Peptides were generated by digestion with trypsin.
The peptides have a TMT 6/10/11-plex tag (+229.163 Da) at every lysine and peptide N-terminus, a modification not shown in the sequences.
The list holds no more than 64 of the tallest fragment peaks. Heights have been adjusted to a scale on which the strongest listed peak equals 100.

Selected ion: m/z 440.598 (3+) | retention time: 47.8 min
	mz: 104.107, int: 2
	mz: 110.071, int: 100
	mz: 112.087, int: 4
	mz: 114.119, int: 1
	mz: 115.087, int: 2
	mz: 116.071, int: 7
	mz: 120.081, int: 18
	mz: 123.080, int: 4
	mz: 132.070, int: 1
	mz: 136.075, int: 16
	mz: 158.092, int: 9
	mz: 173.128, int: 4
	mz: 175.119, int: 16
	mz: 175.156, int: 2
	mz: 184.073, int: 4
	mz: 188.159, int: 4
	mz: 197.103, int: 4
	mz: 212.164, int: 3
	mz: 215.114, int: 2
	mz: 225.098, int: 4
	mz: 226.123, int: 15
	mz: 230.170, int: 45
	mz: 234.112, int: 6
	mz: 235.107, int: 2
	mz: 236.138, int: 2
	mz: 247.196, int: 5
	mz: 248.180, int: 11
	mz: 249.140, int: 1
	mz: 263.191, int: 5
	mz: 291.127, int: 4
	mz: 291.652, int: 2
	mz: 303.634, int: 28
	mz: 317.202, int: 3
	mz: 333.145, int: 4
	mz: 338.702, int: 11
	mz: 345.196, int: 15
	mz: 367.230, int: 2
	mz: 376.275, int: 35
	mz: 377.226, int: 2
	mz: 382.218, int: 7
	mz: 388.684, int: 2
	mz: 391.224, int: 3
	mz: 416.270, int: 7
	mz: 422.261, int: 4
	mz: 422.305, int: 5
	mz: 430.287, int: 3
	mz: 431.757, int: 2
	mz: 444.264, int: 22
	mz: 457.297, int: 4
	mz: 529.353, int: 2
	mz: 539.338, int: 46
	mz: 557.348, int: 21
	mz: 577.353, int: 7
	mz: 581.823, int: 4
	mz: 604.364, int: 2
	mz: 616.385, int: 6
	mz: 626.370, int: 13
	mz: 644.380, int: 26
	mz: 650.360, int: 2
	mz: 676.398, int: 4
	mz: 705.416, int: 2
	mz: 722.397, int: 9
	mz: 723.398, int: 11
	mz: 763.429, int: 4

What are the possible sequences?
DVLSHYK
Probability correct: 0.98

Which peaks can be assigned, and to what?
y1	376.275
y2	539.338
y3	676.398
y3²⁺	338.702
y4	763.429
y4²⁺	382.218
b1	345.196
b2	444.264
b3	557.348
b4	644.380
b5²⁺	391.224
b4-H2O	626.370
a1	317.202
a2	416.270
a3	529.353
a4	616.385
int(SH-CO)	197.103
int(SH)	225.098
H immonium	110.071
Y immonium	136.075
whole tag	230.170

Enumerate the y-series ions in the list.
y1, y2, y3 and y4.

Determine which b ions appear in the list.
b1, b2, b3, b4 and b5.

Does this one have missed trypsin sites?
Zero.

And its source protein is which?
Uncharacterized protein (PF3D7_1113000, Q8IIN2), residues 451 to 457.